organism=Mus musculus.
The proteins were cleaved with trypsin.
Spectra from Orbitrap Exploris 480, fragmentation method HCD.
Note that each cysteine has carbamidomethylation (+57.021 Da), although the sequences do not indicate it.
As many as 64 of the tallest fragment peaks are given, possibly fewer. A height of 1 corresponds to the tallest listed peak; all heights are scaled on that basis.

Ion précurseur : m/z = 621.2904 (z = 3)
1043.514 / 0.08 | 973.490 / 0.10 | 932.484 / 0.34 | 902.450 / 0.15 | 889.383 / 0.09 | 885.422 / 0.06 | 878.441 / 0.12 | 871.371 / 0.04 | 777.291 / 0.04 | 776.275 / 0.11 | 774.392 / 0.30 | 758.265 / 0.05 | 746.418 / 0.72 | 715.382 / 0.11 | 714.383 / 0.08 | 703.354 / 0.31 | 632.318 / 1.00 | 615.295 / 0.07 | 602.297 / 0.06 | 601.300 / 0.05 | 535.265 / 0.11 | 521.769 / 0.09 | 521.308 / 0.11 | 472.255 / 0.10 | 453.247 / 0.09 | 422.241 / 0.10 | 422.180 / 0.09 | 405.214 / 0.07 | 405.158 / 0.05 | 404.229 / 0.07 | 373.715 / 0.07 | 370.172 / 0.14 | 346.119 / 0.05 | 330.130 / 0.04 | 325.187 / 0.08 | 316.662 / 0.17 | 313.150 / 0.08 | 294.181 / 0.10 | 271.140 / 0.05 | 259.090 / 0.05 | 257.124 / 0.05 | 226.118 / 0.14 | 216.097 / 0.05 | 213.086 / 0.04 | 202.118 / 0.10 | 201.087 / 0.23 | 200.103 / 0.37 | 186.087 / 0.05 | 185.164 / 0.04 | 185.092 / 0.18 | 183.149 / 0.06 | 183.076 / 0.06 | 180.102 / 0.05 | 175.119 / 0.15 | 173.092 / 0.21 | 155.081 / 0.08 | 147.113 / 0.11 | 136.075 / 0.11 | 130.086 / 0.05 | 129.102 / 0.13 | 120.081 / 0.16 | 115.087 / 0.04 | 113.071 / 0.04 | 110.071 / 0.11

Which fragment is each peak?
175.119  y_1
422.180  y_3
535.265  y_4
632.318  y_5
316.662  y_5²⁺
703.354  y_6
774.392  y_7
902.450  y_8
973.490  y_9
201.087  b_2
330.130  b_3
889.383  b_8
405.158  y_3-NH3
885.422  y_8-NH3
183.076  b_2-H2O
871.371  b_8-H2O
173.092  a_2
271.140  AQA internal

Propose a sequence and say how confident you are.
* AEETSEELAQAAPLCSR | high, 99%